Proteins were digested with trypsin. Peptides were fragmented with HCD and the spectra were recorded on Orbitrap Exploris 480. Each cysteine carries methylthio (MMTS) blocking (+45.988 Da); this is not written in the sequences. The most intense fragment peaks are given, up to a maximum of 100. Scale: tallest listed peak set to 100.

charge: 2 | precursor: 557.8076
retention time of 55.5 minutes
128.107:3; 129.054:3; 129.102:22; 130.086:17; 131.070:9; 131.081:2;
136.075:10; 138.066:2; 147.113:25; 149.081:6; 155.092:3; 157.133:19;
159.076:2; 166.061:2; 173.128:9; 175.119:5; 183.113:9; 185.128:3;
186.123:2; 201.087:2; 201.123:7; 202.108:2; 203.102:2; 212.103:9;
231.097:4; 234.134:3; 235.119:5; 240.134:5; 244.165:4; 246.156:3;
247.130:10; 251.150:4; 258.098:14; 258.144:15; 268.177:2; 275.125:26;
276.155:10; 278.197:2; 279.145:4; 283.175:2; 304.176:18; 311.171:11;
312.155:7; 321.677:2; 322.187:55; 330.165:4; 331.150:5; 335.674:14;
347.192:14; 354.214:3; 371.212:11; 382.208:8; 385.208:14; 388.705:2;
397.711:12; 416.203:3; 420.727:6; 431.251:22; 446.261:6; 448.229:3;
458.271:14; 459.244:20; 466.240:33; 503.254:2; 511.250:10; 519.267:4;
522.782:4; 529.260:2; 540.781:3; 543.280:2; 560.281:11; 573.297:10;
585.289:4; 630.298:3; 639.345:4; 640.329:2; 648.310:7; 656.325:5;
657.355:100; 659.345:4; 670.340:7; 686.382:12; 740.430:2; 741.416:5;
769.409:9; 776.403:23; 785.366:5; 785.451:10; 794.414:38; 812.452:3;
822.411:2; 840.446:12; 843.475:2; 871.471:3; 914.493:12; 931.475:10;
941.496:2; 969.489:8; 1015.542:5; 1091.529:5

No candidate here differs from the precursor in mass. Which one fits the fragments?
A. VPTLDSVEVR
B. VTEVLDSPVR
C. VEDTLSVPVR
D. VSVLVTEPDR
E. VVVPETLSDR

Option B, VTEVLDSPVR. A count of matched b and y ions gives 2 for A, 9 for B, 2 for C, 2 for D and 2 for E.

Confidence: 0.99
Marked peaks:
y(4) 458.271
y(6) 686.382
y(8) 914.493
y(7) 785.451
y(5) 573.297
a(2) 173.128
b(2)-H2O 183.113
b(2) 201.123
b(3)-H2O 312.155
y(9) 1015.542
y(1) 175.119
b(3) 330.165
y(3)-NH3 354.214